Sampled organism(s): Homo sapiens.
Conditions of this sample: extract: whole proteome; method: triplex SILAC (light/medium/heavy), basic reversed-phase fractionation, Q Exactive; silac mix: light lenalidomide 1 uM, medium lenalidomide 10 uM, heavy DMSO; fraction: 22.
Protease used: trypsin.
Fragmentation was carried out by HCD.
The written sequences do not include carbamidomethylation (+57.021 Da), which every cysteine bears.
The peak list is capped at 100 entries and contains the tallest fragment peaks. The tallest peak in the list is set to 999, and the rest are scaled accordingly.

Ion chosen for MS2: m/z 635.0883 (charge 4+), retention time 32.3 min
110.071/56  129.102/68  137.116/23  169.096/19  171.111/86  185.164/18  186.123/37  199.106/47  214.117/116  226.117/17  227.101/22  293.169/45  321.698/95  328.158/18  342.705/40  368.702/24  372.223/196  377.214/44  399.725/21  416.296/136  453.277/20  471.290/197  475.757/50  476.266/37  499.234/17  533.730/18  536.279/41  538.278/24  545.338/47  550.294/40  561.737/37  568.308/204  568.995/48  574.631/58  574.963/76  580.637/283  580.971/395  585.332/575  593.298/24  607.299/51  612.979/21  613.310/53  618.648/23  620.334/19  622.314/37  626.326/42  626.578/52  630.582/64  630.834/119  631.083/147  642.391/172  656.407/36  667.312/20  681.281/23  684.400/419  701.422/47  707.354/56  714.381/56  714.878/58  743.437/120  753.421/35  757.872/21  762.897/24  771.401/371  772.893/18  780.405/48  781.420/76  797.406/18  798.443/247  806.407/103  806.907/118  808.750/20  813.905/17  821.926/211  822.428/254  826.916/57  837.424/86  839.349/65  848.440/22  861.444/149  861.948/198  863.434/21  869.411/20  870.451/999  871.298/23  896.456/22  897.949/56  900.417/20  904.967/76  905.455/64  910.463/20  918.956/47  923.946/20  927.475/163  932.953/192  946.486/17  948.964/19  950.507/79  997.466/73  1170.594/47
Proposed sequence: KGSVVNVNPTNTRPQSDTPEIRK
Confidence in the match: 0.99
Competing matches: none close
Modified residues: none; Chemical formula: C106H181N35O37; Precursor error: -4.6 ppm; Taxon: Homo sapiens; Precursor neutral mass: 2536.324 Da; Order not shown by the fragments: K1-G2, S3-V4, T12-D17, I21-K23
Peak identities: y1-H2O = 129.102, b2-NH3 = 169.096, internal PT-CO = 171.111, b2 = 186.123, internal PT = 199.106, internal VN = 214.117, internal PQ = 226.117, internal PE = 227.101, b6 2+ = 293.169, y5 2+ = 321.698, internal NVN = 328.158, b7 2+ = 342.705, b4 = 372.223, b8 2+ = 399.725, y3 = 416.296, b5-H2O = 453.277, b5 = 471.290, y4 = 545.338, b6-NH3 = 568.308, y15 3+ = 580.637, y15 3+ 13C = 580.971, b6 = 585.332, y16 3+ = 618.648, prec-H2O 4+ = 630.582, prec-NH3 4+ = 630.834, prec-NH3 4+ 13C = 631.083, y5 = 642.391, a7 = 656.407, b7 = 684.400, y12 2+ = 714.381, y12 2+ 13C = 714.878, y6 = 743.437, y13 2+ = 771.401, b8-NH3 = 781.420, b8 = 798.443, y14 2+ = 821.926, y14 2+ 13C = 822.428, y15-H2O 2+ = 861.444, y15-H2O 2+ 13C = 861.948, y15 2+ = 870.451, b17 2+ = 897.949, y16-NH3 2+ = 918.956, y16 2+ = 927.475